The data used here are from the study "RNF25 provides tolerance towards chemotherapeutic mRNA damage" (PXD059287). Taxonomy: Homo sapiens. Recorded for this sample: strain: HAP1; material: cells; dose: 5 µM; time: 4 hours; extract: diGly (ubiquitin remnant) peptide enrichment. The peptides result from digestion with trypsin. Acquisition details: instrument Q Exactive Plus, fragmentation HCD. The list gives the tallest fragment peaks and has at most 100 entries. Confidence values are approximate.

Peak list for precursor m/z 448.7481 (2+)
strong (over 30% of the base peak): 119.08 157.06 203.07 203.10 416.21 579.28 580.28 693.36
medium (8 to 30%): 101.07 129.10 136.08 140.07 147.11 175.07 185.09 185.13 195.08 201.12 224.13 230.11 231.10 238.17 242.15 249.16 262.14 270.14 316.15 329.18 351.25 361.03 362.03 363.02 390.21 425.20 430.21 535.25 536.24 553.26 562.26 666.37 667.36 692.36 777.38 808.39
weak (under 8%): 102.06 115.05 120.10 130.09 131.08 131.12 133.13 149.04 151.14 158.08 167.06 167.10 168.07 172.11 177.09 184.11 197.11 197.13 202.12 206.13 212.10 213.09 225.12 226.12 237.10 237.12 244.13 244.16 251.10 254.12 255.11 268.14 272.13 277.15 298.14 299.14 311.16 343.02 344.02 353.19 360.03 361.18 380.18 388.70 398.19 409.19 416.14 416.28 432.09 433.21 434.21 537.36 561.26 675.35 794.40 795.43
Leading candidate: TEESVISK[Label:2H(4)], probability 75% / other, probability 25%
Assigned peaks:
y1 +K[Label:2H(4)]: 151.14
y2 +S: 238.17
y3 +I: 351.25
y5 +SV: 537.36
y7 +EE: 795.43
b2 +TE: 231.10
y1-H2O: 133.13
b2-H2O: 213.09
a2: 203.10
immonium E: 102.06